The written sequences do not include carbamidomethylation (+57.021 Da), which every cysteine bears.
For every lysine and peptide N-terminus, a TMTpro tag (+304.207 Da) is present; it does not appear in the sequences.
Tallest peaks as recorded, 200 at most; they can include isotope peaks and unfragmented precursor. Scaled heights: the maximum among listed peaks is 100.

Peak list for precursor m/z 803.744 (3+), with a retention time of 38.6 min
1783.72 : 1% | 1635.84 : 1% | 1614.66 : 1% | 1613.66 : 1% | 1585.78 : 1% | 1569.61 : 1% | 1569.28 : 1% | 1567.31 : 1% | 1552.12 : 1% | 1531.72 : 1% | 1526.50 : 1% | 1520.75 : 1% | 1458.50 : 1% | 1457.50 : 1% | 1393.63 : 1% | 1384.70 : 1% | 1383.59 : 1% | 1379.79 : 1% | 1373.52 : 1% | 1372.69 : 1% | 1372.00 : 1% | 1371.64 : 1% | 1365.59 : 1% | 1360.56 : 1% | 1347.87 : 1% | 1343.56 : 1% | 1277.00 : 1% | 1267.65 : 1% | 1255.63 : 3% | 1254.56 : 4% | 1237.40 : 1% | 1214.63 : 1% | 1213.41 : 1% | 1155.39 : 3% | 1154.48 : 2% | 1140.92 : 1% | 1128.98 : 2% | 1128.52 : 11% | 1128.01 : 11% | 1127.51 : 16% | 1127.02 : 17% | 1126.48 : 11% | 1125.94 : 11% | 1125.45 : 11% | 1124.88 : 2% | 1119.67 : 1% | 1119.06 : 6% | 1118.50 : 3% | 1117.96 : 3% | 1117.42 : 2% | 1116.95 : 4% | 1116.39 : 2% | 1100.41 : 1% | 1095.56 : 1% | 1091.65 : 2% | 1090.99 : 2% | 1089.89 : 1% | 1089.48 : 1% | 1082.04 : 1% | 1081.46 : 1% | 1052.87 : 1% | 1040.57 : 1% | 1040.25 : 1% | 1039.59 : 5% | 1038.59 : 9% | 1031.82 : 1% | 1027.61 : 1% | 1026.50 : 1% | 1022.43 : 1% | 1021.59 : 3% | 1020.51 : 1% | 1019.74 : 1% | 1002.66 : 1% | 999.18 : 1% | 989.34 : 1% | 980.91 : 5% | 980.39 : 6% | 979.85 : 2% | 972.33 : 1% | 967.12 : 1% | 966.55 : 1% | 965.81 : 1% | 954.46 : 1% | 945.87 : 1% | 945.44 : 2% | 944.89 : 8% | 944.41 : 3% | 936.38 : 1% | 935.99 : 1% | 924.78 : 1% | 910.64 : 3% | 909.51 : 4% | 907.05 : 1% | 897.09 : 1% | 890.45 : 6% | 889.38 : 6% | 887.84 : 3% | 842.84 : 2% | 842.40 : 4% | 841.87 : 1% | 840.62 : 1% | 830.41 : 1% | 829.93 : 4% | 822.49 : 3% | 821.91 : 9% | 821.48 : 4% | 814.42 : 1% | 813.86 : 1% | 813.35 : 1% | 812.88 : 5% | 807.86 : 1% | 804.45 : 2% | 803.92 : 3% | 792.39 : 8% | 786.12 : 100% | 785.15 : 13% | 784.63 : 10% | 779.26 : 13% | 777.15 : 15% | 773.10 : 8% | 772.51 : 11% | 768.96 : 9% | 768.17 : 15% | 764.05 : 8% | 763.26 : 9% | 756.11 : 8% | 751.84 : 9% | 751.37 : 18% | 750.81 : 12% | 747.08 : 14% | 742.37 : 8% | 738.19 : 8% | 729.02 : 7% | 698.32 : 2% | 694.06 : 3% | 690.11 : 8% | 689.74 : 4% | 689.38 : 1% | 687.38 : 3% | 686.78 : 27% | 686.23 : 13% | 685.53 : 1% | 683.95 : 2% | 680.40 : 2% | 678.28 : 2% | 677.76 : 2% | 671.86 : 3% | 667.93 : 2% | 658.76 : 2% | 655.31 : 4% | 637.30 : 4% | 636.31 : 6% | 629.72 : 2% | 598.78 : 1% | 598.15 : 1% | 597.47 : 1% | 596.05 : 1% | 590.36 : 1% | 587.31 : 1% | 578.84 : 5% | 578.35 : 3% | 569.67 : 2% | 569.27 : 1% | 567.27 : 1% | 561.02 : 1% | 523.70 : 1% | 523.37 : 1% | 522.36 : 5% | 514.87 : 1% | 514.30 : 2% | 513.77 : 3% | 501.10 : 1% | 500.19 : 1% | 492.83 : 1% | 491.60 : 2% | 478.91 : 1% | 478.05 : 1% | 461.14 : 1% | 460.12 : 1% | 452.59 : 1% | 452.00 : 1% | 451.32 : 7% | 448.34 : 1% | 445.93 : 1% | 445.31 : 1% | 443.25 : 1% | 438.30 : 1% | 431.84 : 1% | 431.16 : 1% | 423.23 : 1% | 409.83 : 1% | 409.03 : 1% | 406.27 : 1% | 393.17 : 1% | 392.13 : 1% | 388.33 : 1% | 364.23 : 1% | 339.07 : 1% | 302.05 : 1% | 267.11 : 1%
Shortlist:
- RQYHHETDEICNAK: very high, 99%
Chemical formula: C90[13C]14H163N27[15N]4O32S | Cleavages seen: 8 of 13 | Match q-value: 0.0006 | Residues whose order the peaks leave open: R1-H4, T7-D8, I10-C11
Assigned peaks:
- y1, 451.32
- b5^2, 513.77
- y2, 522.36
- y2 iso1, 523.37
- b6^2, 578.35
- y3, 636.31
- b8^2, 686.78
- b9^2, 750.81
- y4-NH3, 779.26
- b4, 889.38
- y5, 909.51
- y5 iso1, 910.64
- b12^2, 944.41
- y6-NH3, 1021.59
- y6-NH3 iso1, 1022.43
- y6, 1038.59
- y6 iso1, 1039.59
- a6, 1127.51
- y8, 1254.56
- y8 iso1, 1255.63

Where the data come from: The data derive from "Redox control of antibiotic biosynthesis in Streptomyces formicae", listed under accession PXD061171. Organism: Streptomyces formicae. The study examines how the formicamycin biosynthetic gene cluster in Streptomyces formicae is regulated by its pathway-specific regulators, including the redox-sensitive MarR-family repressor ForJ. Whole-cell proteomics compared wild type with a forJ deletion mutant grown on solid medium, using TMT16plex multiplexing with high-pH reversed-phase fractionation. The sample: material: whole-cell biomass; medium: SFM agar; time: 5 days growth. The sample was digested using trypsin. Spectra were recorded on Orbitrap Eclipse using CID fragmentation. Expect fragment mass errors of up to 0.5 m/z.